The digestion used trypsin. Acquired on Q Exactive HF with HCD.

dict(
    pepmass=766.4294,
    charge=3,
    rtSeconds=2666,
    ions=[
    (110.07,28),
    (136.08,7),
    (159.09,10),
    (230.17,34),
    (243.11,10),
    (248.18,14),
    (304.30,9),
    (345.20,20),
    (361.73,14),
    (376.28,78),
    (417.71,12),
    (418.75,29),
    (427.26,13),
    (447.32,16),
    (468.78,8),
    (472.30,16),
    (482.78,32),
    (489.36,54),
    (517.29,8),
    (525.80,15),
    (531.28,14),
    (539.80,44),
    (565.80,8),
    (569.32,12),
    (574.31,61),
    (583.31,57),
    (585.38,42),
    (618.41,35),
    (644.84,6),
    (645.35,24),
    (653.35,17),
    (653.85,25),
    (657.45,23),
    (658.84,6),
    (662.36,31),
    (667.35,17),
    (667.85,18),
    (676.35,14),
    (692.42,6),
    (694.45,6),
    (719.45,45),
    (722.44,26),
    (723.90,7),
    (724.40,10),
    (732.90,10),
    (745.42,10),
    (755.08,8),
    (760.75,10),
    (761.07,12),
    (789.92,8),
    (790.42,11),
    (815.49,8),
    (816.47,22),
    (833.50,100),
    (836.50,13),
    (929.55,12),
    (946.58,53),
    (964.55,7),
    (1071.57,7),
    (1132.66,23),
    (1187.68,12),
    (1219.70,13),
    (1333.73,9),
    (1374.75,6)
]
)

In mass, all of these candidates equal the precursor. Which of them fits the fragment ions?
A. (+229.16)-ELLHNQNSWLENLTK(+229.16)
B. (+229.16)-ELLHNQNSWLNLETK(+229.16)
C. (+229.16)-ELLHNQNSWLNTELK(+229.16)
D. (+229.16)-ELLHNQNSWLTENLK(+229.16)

C.

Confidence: secure
Fragment assignments:
110.07 → imm(H)
159.09 → imm(W)
230.17 → whole tag
243.11 → int. NQ
361.73 → b4++
376.28 → y1
418.75 → b5++
472.30 → b2
482.78 → b6++
489.36 → y2
531.28 → b7-NH3++
539.80 → b7++
574.31 → b8-H2O++
583.31 → b8++
585.38 → b3
618.41 → y3
667.35 → b9-H2O++
667.85 → b9-NH3++
676.35 → b9++
694.45 → a4
719.45 → y4
722.44 → b4
723.90 → b10-H2O++
724.40 → b10-H2O++ 13C
732.90 → b10++
760.75 → prec-NH3+++
789.92 → b11++
790.42 → b11++ 13C
815.49 → y5-H2O
816.47 → y5-NH3
833.50 → y5
836.50 → b5
929.55 → y6-NH3
946.58 → y6
964.55 → b6
1132.66 → y7
1219.70 → y8
1333.73 → y9